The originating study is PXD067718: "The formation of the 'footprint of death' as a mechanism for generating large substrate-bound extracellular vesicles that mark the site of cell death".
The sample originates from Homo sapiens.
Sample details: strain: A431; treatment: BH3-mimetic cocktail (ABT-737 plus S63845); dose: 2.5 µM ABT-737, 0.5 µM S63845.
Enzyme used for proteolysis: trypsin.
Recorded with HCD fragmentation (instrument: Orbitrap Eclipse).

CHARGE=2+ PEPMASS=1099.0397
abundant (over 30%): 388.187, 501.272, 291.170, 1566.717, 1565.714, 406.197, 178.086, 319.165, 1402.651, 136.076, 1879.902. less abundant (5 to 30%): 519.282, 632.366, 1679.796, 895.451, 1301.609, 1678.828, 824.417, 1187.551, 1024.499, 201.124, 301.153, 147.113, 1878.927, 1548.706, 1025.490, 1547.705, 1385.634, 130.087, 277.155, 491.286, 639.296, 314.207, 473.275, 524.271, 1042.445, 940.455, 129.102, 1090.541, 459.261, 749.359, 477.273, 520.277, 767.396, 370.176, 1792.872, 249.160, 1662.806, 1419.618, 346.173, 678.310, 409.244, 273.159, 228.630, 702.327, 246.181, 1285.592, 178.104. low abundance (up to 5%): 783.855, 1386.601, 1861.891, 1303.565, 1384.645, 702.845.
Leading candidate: [Acetyl]-YISLIYTNYEAGKDDYVK (0.85); or something else (0.15)
Modified residues: acetylation on the N-terminus | Chemical formula: C102H149N21O33 | Theoretical neutral mass: 2196.0627 Da | Precursor mass error: +1.0 ppm | Explained intensity: 83% | Bond coverage: 16 of 17 | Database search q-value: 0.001 | Protein's organism: Homo sapiens | Precursor neutral mass: 2196.065 Da
Fragment assignments:
129.102  y1-H2O
130.087  y1-NH3
136.076  Imm-Y
147.113  y1
178.086  a1
201.124  int(IS)
246.181  y2
249.160  int(IY-CO)
277.155  int(IY)
291.170  a2
301.153  b2-H2O
314.207  int(ISL)
319.165  b2
388.187  b3-H2O
406.197  b3
409.244  y3
477.273  int(SLIY)
491.286  a4
501.272  b4-H2O
519.282  b4
524.271  y4
632.366  b5
639.296  y5
767.396  y6
824.417  y7
895.451  y8
1024.499  y9
1187.551  y10
1285.592  b10-NH3
1301.609  y11
1384.645  y12-H2O
1385.634  y12-NH3
1402.651  y12
1547.705  y13-H2O
1548.706  y13-H2O M+1
1565.714  y13
1566.717  y13 M+1
1861.891  y16-NH3
1878.927  y16